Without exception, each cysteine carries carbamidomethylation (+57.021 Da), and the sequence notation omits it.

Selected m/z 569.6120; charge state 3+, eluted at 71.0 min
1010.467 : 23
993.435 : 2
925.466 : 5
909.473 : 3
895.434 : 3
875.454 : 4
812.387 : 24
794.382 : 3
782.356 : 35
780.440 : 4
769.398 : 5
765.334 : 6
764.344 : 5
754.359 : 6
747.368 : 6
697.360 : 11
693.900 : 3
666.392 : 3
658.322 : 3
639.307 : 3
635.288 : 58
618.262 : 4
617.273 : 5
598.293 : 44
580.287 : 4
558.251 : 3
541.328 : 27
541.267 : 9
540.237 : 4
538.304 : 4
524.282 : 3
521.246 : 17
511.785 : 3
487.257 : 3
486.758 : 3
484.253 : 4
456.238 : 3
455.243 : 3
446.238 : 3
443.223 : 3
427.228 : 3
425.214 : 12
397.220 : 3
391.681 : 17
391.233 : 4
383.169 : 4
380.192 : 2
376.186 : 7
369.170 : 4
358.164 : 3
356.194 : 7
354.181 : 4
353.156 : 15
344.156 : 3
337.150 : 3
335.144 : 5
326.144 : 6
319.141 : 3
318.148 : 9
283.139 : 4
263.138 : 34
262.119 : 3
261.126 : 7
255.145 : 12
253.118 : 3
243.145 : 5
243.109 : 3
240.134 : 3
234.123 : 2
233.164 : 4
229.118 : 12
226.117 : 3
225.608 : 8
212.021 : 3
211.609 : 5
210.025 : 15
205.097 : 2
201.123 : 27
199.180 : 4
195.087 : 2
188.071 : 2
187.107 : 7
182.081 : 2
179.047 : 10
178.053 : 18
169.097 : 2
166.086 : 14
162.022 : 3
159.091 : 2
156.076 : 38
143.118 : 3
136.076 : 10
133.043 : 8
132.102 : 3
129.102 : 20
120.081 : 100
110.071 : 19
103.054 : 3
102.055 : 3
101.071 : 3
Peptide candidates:
1. HGGTPANFLDVGGGATVH	near certain
Chemical formula: C74H111N23O24
Monoisotopic mass: 1705.8172 Da
Error: -1.8 ppm
Matched intensity: 64%
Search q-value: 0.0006
Protein match: Succinate--CoA ligase [ADP-forming] subunit beta, mitochondrial (SUCLA2, Q9P2R7)
Position in protein: 338-355
Observed mass: 1705.814 Da
Specificity: one end was not made by the enzyme
Marked peaks: Imm-H at 110.07 | Imm-F at 120.08 | y1 at 156.08 | internal-PA at 169.10 | b2 at 195.09 | internal-TV at 201.12 | b5^2 at 225.61 | internal-LD at 229.12 | internal-NF-28 at 234.12 | internal-GGGA at 243.11 | y2 at 255.15 | b6^2 at 261.13 | internal-NF at 262.12 | internal-PAN at 283.14 | b7^2 at 318.15 | b4-18 at 335.14 | b4 at 353.16 | y3 at 356.19 | internal-FLD at 376.19 | b8-17^2 at 383.17 | b8^2 at 391.68 | y4 at 427.23 | internal-ANFL at 446.24 | y5 at 484.25 | b6 at 521.25 | y6 at 541.27 | y7-18 at 580.29 | y7 at 598.29 | b7-18 at 617.27 | b7-17 at 618.26 | b7 at 635.29 | internal-PANFLD at 658.32 | y8 at 697.36 | a8 at 754.36 | b8-18 at 764.34 | b8-17 at 765.33 | b8 at 782.36 | y9-18 at 794.38 | y9 at 812.39 | b9 at 895.43 | y10 at 925.47 | b10-17 at 993.44 | b10 at 1010.47

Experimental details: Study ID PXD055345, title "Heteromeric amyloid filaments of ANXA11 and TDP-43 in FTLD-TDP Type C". Organism of origin: Homo sapiens. Sample details: material: prefrontal cortex, sarkosyl-insoluble filament extract; clinical group: FTLD-TDP type C; extract: sarkosyl-insoluble, chymotrypsin digest; fraction: 4. Digestion was done with chymotrypsin. Note that the data were acquired on Q Exactive Plus with HCD fragmentation.